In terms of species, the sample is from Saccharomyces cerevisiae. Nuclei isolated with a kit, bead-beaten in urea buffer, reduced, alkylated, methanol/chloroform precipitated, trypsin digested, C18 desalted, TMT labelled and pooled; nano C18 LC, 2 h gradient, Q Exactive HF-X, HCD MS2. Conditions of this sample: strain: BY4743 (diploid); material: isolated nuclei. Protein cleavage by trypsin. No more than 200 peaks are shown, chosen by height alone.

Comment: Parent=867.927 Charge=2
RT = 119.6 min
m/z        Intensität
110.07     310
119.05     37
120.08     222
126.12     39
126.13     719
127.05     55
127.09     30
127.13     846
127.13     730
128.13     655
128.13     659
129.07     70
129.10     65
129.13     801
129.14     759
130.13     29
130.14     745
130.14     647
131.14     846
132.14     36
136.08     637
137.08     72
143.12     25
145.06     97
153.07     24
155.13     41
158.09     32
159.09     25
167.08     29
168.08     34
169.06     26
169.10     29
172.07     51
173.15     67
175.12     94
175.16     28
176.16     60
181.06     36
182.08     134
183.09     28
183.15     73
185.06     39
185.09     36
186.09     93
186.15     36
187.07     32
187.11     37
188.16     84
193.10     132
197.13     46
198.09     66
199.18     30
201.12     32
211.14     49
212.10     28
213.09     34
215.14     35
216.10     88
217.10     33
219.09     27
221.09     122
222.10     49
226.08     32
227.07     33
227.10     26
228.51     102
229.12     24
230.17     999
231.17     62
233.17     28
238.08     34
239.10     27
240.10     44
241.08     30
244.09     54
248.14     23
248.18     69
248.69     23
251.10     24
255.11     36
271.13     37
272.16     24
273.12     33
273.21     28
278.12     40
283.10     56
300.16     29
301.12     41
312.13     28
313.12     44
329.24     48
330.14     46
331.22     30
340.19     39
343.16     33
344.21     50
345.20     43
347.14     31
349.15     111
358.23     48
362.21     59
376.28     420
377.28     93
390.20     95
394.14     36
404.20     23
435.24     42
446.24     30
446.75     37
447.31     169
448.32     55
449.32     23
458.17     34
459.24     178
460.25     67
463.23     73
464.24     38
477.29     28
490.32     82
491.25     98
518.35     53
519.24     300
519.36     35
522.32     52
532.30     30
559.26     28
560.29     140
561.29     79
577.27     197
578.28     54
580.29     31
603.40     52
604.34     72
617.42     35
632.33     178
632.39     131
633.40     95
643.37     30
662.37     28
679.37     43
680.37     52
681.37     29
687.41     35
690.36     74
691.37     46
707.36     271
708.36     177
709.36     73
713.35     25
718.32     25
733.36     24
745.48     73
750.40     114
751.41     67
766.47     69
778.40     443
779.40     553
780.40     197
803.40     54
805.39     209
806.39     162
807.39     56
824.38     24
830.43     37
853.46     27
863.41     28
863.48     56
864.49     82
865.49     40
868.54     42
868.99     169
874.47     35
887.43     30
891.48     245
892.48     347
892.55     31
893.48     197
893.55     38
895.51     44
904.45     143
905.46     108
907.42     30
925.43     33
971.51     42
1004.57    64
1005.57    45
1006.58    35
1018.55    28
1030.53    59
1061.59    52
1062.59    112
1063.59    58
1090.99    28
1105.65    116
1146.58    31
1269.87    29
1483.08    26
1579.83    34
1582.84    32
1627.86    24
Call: (tmt)-NDTFALIGYGSQGY
Probability correct: 0.99
Competing matches: none
Mods: a TMT 6/10/11-plex tag on the N-terminus
Elemental formula: C76[13C]4H116N17[15N]O25
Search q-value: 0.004
Protein: Ketol-acid reductoisomerase, mitochondrial (ILV5, P06168)
Peptide ends: one end was not made by the enzyme
Annotated peaks:
  120.08 imm F
  126.12 reporter
  126.13 reporter
  127.13 reporter
  127.13 reporter
  128.13 reporter
  128.13 reporter
  129.13 reporter
  129.14 reporter
  130.13 reporter
  130.14 reporter
  130.14 reporter
  131.14 reporter
  132.14 reporter+i
  136.08 imm Y
  137.08 imm Y+i
  182.08 y1
  183.09 y1+i
  221.09 y2-H2O
  230.17 cleaved tag
  231.17 cleaved tag+i
  239.10 y2
  255.11 int. GSQ-H2O
  273.12 int. GSQ
  278.12 int. GYG
  330.14 int. GSQG
  344.21 b1
  349.15 y3-H2O
  459.24 b2
  460.25 b2+i
  532.30 a3
  560.29 b3
  561.29 b3+i
  679.37 a4
  707.36 b4
  708.36 b4+i
  709.36 b4+2i
  750.40 a5
  751.41 a5+i
  778.40 b5
  863.48 a6
  891.48 b6
  1004.57 b7
  1005.57 b7+i
  1006.58 b7+2i
  1061.59 b8